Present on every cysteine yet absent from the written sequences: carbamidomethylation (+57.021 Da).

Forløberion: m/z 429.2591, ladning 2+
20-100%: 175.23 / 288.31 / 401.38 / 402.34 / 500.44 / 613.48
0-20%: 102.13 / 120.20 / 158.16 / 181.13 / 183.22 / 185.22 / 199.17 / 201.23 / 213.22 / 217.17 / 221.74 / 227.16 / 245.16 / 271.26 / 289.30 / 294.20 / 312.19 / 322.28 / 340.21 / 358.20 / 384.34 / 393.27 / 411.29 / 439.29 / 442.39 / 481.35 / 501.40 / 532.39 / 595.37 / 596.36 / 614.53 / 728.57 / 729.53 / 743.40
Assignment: EDLVIIR
Conf.: confident
Modifications: none; Intensity explained: 78%; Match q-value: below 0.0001; Order not fixed by the main ion series: none
What each peak is:
ion	m/z
a(1)+	102.13
y(1)-NH3+	158.16
y(1)+	175.23
a(2)+	217.17
b(2)-H2O+	227.16
b(2)+	245.16
y(2)-NH3+	271.26
y(2)+	288.31
b(3)-H2O+	340.21
b(3)+	358.20
y(3)-NH3+	384.34
y(3)+	401.38
y(3)+ iso1	402.34
b(4)-H2O+	439.29
y(4)+	500.44
y(4)+ iso1	501.40
y(5)+	613.48
y(5)+ iso1	614.53
y(6)+	728.57
y(6)+ iso1	729.53

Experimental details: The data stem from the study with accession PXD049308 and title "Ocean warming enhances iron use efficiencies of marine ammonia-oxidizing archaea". Sample: Nitrosopumilus maritimus SCM1. Enzymatic digestion was performed using trypsin. Source instrument: Orbitrap Fusion. The fragment scans are low resolution (about ±0.5 m/z).